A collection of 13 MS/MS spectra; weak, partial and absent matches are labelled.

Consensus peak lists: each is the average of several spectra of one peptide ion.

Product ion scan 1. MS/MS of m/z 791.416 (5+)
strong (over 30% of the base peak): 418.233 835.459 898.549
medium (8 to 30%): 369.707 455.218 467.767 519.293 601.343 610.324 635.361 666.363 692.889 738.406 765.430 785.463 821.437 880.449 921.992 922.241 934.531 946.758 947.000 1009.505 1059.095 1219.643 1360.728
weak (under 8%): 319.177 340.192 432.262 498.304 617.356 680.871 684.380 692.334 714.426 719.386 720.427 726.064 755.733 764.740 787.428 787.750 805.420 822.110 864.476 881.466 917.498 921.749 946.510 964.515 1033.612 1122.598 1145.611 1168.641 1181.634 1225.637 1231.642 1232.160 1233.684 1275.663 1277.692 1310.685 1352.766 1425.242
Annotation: {"601.34": "y5", "738.41": "y6 +H", "369.71": "y6^2", "835.46": "y7 +P", "418.23": "y7^2", "1233.68": "y10 +WLV", "617.36": "y10^2", "1145.61": "y19^2", "787.75": "y20^3 +A", "1231.64": "y21^2 +T", "684.38": "b7", "821.44": "b8 +H", "934.53": "b9 +I", "467.77": "b9^2", "1033.61": "b10 +V", "1277.69": "b12 +DE", "947.00": "b18^2", "1360.73": "b25^2", "917.50": "y8-NH3", "666.36": "b7-H2O", "680.87": "b13-H2O^2", "881.47": "b17-NH3^2", "1232.16": "y21^2+i"}
First choice: VAVTELAHIVDETLTAN[Deamidated]NLDRSQLDWLVPHQANLR, 45%; VAVTELAHIVDETLTANN[Deamidated]LDRSQLDWLVPHQANLR, 45%
Same sequence; the site is what is uncertain.

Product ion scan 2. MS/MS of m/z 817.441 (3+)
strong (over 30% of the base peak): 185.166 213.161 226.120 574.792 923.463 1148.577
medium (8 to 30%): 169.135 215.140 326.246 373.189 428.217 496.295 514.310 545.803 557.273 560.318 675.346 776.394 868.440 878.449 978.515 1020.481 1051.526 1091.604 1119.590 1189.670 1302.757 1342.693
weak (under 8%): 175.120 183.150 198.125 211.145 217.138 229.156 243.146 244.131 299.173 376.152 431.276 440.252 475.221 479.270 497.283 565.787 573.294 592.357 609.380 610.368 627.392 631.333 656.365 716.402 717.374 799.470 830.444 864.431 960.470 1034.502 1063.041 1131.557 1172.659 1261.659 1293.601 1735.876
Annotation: {"431.28": "y4", "560.32": "y5 +E", "675.35": "y6 +D", "776.39": "y7 +T", "923.46": "y8 +F", "1051.53": "y9 +Q", "1148.58": "y10 +P", "574.79": "y10^2", "1261.66": "y11 +L", "631.33": "y11^2", "1735.88": "y15", "868.44": "y15^2", "1063.04": "y18^2 +FNK", "1119.59": "y19^2 +L", "213.16": "b2 +VI", "326.25": "b3 +L", "545.80": "b9^2", "1189.67": "b10 +V", "1302.76": "b11 +L", "1034.50": "y9-NH3", "1131.56": "y10-NH3", "565.79": "y10-H2O^2", "185.17": "a2", "183.15": "int(LP-CO)", "198.13": "int(PQ-CO)", "211.15": "int(LP)", "226.12": "int(PQ)", "243.15": "int(NK)", "373.19": "int(PQF)", "376.15": "int(PYD)", "475.22": "int(PYDV)"}
First choice: VILFNKPYDVLPQFTDEAGRK, 99%
Organism: Escherichia coli

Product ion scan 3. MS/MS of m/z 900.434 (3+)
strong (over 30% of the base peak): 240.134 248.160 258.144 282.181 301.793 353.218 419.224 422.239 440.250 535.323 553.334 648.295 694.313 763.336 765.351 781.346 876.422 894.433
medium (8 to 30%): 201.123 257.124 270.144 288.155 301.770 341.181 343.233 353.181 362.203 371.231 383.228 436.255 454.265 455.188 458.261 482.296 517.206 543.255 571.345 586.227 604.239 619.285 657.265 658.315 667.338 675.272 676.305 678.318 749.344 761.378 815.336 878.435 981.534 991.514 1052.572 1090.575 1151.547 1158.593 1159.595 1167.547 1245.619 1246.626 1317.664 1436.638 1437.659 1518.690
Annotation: {"248.16": "y2 +TK", "667.34": "y6", "240.13": "y4-NH3^2", "894.43": "prec-H2O^3"}
First choice: VLAEGQN[Deamidated]ELQVPMTYTDAAGNTFTK, 45%; DFGDDDPQYQQALKYDDLIAIQK, 15%; VLAEGQNELQVPMTYTDAAGN[Deamidated]TFTK, 10%; something unlisted, 30%

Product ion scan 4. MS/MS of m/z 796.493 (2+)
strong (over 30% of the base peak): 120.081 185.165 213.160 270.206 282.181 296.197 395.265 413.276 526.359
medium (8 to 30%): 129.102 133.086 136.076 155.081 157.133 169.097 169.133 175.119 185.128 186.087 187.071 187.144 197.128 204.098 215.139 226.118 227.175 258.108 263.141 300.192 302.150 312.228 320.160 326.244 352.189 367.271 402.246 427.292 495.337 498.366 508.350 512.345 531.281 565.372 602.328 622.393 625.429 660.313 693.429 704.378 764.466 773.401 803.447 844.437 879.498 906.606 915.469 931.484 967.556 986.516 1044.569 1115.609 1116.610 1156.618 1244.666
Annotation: {"204.10": "y2 +NA", "967.56": "y11", "213.16": "b2 +VL", "300.19": "b3 +S", "413.28": "b4 +L", "526.36": "b5 +L", "625.43": "b6 +V", "906.61": "b9 +PAL", "186.09": "y2-H2O", "187.07": "y2-NH3", "258.11": "y3-NH3", "282.18": "b3-H2O", "395.27": "b4-H2O", "508.35": "b5-H2O", "185.17": "a2", "498.37": "a5", "326.24": "int(LLV)", "427.29": "int(LSLL)", "565.37": "int(PALLVA)"}
First choice: VLSLLVPALLVAGAANA, 90%
Organism: Escherichia coli

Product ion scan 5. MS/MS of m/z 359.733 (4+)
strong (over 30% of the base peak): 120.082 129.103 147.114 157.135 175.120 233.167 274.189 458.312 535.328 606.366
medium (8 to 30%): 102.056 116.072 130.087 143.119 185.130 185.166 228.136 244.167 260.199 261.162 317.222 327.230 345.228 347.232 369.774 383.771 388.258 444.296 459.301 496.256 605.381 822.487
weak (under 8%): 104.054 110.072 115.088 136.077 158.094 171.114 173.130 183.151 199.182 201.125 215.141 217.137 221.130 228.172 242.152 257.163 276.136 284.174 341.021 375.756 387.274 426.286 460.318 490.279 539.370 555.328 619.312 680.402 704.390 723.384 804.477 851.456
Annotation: {"175.12": "y1 +R", "274.19": "y2 +V", "387.27": "y3 +L", "444.30": "y4 +G", "228.17": "b2 +VK", "327.23": "b6^2", "383.77": "b7^2 +I", "158.09": "y1-NH3", "257.16": "y2-NH3", "426.29": "y4-H2O", "555.33": "y5-H2O", "102.06": "imm(E)"}
First choice: VKGVLRIPEGLVR, 99%
Organism: Escherichia coli

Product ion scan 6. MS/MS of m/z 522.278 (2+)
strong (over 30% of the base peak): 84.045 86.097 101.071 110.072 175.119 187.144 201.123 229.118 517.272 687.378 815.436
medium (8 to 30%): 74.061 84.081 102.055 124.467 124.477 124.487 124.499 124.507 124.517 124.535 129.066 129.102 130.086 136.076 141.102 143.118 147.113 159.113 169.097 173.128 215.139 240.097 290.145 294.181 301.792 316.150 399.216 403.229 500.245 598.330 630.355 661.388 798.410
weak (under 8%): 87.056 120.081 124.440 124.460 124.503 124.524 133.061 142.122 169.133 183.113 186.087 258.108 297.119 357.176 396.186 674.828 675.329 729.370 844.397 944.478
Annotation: {"175.12": "y1 +R", "290.15": "y2 +D", "403.23": "y3 +I", "517.27": "y4 +N", "630.36": "y5 +L", "687.38": "y6 +G", "815.44": "y7 +Q", "944.48": "y8 +E", "229.12": "b2 +VE", "357.18": "b3 +Q", "500.25": "y4-NH3", "798.41": "y7-NH3", "399.22": "y7-H2O^2", "396.19": "b4-H2O", "201.12": "a2", "186.09": "int(QG)", "240.10": "int(EQ-H2O)", "258.11": "int(EQ)", "84.05": "imm(E-H2O)", "86.10": "imm(L/I)", "87.06": "imm(N)", "101.07": "imm(Q)", "102.06": "imm(E)"}
First choice: VEQGLNIDR, 99%

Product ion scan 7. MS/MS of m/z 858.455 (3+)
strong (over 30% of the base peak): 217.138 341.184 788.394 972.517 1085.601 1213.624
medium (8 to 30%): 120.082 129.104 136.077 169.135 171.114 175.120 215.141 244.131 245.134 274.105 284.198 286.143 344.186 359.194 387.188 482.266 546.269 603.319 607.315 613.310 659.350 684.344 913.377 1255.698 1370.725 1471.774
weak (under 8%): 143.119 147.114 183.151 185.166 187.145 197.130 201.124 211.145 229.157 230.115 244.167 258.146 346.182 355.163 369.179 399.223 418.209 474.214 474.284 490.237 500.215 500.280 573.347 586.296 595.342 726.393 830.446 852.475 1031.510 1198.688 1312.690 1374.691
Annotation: {"175.12": "y1 +R", "418.21": "y3 +QD", "546.27": "y4 +Q", "659.35": "y5 +I", "788.39": "y6 +E", "972.52": "y8 +LA", "1085.60": "y9 +L", "1198.69": "y10 +I", "1255.70": "y11 +G", "1370.73": "y12 +D", "1471.77": "y13 +T", "274.11": "int(TDG)", "284.20": "int(GIL)", "286.14": "int(DGI)", "346.18": "int(LMT)", "387.19": "int(TDGI)", "399.22": "int(DGIL)", "474.28": "int(KLMT)"}
First choice: VSDN[Deamidated]TIVKLMTDGILLAEIQQDR, 99%

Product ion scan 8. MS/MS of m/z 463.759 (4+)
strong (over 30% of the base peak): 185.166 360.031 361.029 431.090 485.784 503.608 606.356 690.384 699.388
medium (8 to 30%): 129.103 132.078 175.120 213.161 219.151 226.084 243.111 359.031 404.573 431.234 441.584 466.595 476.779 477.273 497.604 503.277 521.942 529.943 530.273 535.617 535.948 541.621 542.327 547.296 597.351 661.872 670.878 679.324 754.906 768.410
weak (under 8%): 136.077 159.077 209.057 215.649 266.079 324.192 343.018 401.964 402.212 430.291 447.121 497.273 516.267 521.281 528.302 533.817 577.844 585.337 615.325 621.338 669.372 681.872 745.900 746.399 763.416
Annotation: {"175.12": "y1 +R", "430.29": "y3 +RV", "215.65": "y3^2", "485.78": "y8^2", "324.19": "y8^3", "542.33": "y9^2 +I", "577.84": "y10^2 +A", "606.36": "y11^2 +G", "404.57": "y11^3", "670.88": "y12^2 +E", "699.39": "y13^2 +G", "466.60": "y13^3", "763.42": "y14^2 +Q", "547.30": "y15^3 +N", "213.16": "b2 +VI", "476.78": "y8-H2O^2", "477.27": "y8-NH3^2", "533.82": "y9-NH3^2", "597.35": "y11-H2O^2", "661.87": "y12-H2O^2", "690.38": "y13-H2O^2", "754.91": "y14-NH3^2", "185.17": "a2", "243.11": "int(NQ)"}
First choice: VINQGEGAIPARTDRVR, 99%
Organism: Escherichia coli

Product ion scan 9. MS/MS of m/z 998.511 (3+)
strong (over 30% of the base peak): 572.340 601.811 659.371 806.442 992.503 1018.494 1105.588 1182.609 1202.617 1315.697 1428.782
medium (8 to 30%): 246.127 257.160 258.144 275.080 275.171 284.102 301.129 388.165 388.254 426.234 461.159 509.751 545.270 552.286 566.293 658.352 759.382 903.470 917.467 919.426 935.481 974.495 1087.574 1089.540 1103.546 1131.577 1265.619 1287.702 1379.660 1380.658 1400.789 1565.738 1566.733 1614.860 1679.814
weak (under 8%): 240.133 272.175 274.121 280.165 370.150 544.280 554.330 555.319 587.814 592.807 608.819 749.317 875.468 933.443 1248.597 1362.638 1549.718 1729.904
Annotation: {"275.17": "y2 +QK", "388.25": "y3 +L", "572.34": "y5 +PS", "659.37": "y6 +S", "806.44": "y7 +F", "935.48": "y8 +E", "992.50": "y9 +G", "1105.59": "y10 +L", "1265.62": "y11 +C[Carbamidomethyl]", "1379.66": "y12 +N", "1565.74": "y13 +W", "903.47": "b8", "1018.49": "b9 +D", "509.75": "b9^2", "1131.58": "b10 +L", "566.29": "b10^2", "1202.62": "b11 +A", "601.81": "b11^2", "1315.70": "b12 +I", "658.35": "b12^2", "1428.78": "b13 +L", "1614.86": "b14 +W", "257.16": "y2-H2O", "258.14": "y2-NH3", "554.33": "y5-H2O", "555.32": "y5-NH3", "917.47": "y8-H2O", "974.50": "y9-H2O", "1087.57": "y10-H2O", "1248.60": "y11-NH3", "592.81": "b11-H2O^2", "875.47": "a8", "1287.70": "a12", "1400.79": "a13", "246.13": "int(C[Carbamidomethyl]L-CO)", "274.12": "int(C[Carbamidomethyl]L)", "275.08": "int(NC[Carbamidomethyl])", "301.13": "int(WN)", "388.17": "int(NC[Carbamidomethyl]L)", "426.23": "int(PSLQ)", "461.16": "int(WNC[Carbamidomethyl])", "1380.66": "y12+i", "1566.73": "y13+i"}
First choice: VGIADRYQDLAILWNC[Carbamidomethyl]LGEFSPSLQK, 99%

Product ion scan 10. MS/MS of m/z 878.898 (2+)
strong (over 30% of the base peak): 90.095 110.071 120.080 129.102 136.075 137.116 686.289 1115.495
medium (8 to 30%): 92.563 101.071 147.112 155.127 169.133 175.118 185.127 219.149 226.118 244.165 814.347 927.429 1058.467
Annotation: {"175.12": "y1 +R", "686.29": "y6", "814.35": "y7 +Q", "927.43": "y8 +L", "1058.47": "y9 +M", "1115.50": "y10 +G", "219.15": "a2", "101.07": "imm(Q)", "110.07": "imm(H)", "120.08": "imm(F)", "136.08": "imm(Y)"}
First choice: VFGNSHGMLQGYCSTR, 90%
Organism: Escherichia coli

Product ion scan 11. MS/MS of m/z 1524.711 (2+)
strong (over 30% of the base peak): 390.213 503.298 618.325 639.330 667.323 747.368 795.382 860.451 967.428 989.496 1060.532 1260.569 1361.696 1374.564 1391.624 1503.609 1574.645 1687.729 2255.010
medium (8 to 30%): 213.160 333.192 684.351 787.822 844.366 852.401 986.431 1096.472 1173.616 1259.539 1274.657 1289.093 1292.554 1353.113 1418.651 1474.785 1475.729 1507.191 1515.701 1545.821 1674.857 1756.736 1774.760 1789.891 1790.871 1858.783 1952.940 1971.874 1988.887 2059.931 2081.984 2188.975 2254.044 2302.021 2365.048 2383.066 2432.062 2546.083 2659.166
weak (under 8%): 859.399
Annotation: {"333.19": "y2 +WK", "390.21": "y3 +G", "503.30": "y4 +I", "618.33": "y5 +D", "747.37": "y6 +E", "860.45": "y7 +L", "989.50": "y8 +E", "1060.53": "y9 +A", "1173.62": "y10 +L", "1274.66": "y11 +T", "1361.70": "y12 +S", "1474.79": "y13 +L", "1545.82": "y14 +A", "1674.86": "y15 +E", "1789.89": "y16 +D", "1952.94": "y17 +Y", "2081.98": "y18 +E", "2254.04": "y20 +GD", "1353.11": "y24^2", "213.16": "b2 +VI", "667.32": "b6", "795.38": "b7 +Q", "852.40": "b8 +G", "967.43": "b9 +D", "1096.47": "b10 +E", "1259.54": "b11 +Y", "1374.56": "b12 +D", "1503.61": "b13 +E", "1574.65": "b14 +A", "787.82": "b14^2", "1687.73": "b15 +L", "844.37": "b15^2", "1774.76": "b16 +S", "1988.89": "b18 +TL", "2059.93": "b19 +A", "2188.98": "b20 +E", "1756.74": "b16-H2O", "1858.78": "b17-NH3", "1971.87": "b18-NH3", "986.43": "b18-NH3^2", "639.33": "a6", "1515.70": "prec-H2O^2", "1790.87": "y16+i", "2255.01": "y20+i"}
First choice: VIMEGHQGDEYDEALSTLAELEDIGWK, 99%
Organism: Escherichia coli

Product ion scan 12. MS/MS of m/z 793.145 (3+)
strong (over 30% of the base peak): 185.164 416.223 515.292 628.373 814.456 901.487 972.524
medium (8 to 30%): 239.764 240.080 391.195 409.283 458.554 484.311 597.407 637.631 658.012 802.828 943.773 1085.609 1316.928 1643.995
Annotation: {"416.22": "y4", "515.29": "y5 +V", "628.37": "y6 +I", "814.46": "y7 +W", "901.49": "y8 +S", "972.52": "y9 +A", "1085.61": "y10 +I", "484.31": "b5", "185.16": "a2"}
First choice: VISALLLLGVLAEIASWIVGPSR, 90%
Organism: Escherichia coli

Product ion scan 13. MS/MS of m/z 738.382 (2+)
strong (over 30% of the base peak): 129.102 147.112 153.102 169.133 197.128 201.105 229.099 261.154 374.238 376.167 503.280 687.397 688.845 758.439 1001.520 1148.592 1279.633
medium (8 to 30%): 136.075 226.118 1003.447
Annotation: {"147.11": "y1 +K", "261.15": "y2 +N", "374.24": "y3 +L", "503.28": "y4 +E", "687.40": "y6 +LA", "758.44": "y7 +A", "1001.52": "y9 +NE", "1148.59": "y10 +F", "1279.63": "y11 +M", "688.85": "y12^2 +P", "197.13": "b2 +VP", "129.10": "y1-H2O", "169.13": "a2", "201.11": "int(PM-CO)", "229.10": "int(PM)", "376.17": "int(PMF)"}
First choice: VPMFNEALAELNK, 99%
Organism: Escherichia coli

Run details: Organism(s): Escherichia coli. MS/MS fragmentation: HCD.